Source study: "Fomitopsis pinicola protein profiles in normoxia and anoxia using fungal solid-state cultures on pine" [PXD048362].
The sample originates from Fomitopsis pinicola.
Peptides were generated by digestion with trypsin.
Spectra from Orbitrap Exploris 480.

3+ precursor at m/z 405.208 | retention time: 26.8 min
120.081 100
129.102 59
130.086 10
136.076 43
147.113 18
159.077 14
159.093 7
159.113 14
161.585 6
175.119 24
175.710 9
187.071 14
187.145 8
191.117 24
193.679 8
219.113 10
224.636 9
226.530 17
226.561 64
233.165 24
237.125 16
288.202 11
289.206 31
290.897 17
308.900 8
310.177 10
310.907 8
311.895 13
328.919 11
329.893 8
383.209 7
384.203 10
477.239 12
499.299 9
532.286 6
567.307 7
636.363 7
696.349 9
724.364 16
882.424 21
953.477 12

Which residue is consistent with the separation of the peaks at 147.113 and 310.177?
The interval measures 163.064 and matches tyrosine (Y), residue mass 163.063.

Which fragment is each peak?
120.081  imm(F)
129.102  y1-H2O
130.086  y1-NH3
136.076  imm(Y)
147.113  y1
233.165  a2
310.177  y2
384.203  y6++
477.239  y8++
567.307  y4
696.349  y5
882.424  y7

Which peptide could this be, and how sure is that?
LFADAEKEYK
Estimated confidence: 99%

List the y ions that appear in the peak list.
y1, y2, y4, y5, y6, y7 and y8.